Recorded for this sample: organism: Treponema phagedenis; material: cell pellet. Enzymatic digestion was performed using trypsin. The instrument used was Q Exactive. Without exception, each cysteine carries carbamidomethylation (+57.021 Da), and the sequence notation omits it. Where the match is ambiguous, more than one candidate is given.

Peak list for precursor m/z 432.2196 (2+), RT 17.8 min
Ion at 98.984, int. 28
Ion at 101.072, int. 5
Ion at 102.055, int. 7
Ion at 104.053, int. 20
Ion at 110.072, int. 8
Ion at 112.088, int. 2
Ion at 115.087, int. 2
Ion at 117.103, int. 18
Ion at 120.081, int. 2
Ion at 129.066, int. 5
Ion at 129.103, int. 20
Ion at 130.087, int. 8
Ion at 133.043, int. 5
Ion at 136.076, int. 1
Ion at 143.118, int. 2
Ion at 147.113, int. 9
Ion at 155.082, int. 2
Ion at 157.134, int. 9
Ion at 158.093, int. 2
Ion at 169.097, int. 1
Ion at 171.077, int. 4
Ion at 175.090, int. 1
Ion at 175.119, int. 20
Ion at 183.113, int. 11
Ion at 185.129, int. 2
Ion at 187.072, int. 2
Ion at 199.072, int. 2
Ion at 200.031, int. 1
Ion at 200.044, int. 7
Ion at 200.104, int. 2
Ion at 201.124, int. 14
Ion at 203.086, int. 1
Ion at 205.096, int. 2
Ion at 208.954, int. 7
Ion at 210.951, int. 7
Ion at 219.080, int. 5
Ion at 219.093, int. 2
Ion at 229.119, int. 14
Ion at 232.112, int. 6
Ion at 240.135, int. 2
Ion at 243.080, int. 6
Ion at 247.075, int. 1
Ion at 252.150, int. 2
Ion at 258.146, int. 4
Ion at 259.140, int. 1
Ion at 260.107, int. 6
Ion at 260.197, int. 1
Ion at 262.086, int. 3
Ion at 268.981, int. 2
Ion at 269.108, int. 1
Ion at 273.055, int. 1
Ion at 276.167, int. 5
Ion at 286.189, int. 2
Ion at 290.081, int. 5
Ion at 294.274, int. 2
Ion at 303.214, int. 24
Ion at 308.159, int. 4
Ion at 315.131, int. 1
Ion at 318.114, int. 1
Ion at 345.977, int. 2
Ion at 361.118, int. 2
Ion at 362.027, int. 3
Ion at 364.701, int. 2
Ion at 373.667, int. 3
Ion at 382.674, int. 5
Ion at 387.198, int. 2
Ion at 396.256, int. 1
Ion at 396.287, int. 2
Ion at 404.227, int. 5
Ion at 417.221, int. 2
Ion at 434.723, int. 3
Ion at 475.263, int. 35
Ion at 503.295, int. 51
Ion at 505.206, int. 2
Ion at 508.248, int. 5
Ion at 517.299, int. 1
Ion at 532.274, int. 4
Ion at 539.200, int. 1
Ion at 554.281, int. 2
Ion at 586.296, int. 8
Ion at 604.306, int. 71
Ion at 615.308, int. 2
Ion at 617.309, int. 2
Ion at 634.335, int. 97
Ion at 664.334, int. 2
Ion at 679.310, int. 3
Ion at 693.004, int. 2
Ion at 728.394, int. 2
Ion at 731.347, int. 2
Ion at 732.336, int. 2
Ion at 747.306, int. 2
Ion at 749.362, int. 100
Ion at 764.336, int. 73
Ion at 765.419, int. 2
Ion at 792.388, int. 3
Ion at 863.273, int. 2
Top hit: AGAM[Oxidation]QEIK
Probability correct: 0.90
PTMs: oxidation on M4; Calculated mass: 862.4219 Da; Precursor error: +3.2 ppm; Explained intensity: 10%; Protein match: glycerophosphodiester phosphodiesterase (glpQ, A0AAE6IW36); Residues: 259-266; Measured neutral mass: 862.425 Da; Residues the ladder does not order: Q5-E6
Peak labels: 147.113 -> y1 | 260.197 -> y2 | 517.299 -> y4 | 664.334 -> y5 | 792.388 -> y7 | 129.066 -> b2 | 200.104 -> b3 | 129.103 -> y1-H2O | 130.087 -> y1-NH3 | 728.394 -> y7-CH4SO | 101.072 -> a2 | 102.055 -> immonium E | 104.053 -> immonium M